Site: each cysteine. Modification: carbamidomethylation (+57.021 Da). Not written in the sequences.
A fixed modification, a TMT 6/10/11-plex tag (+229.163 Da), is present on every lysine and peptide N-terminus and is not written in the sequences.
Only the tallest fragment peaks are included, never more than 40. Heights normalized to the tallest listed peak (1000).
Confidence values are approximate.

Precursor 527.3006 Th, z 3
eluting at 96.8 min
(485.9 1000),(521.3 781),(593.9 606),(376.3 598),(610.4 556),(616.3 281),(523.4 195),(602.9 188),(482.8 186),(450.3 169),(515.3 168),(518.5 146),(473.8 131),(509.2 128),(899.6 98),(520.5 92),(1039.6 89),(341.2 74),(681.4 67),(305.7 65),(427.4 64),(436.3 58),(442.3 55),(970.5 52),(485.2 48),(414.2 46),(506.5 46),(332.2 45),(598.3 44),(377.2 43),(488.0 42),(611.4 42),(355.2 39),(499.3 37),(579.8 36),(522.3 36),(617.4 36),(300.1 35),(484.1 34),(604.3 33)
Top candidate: EGVTPWASFK
Probability: 99%
Modifications: only the fixed ones
Chemical formula: C69[13C]8H116N14[15N]2O19
Theoretical neutral mass: 1578.8812 Da
Share of listed intensity explained: 82%
Protein: A-kinase anchor protein 12 (AKAP12, Q02952)
Species: Homo sapiens
Precursor neutral mass: 1578.880 Da
Order not shown by the fragments: E1-V3, P5-W6
Fragment assignments: y3^2+ 305.7, y4^2+ 341.2, y1 376.3, y1 iso1 377.2, b6^2+ 450.3, y6-18^2+ 473.8, y6^2+ 482.8, b7^2+ 485.9, b3 515.3, b8-18^2+ 520.5, precursor-18^3+ 521.3, y2 523.4, b9-18^2+ 593.9, b4-18 598.3, y3 610.4, b4 616.3, b4 iso1 617.4, y4 681.4, b6 899.6, b7 970.5, b8-18 1039.6

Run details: In terms of species, the sample is from Homo sapiens. Experimental condition: fraction: 18. Proteins were digested with trypsin. Instrument: Orbitrap Fusion Lumos (fragmentation by CID). Fragment tolerance: 0.5 m/z.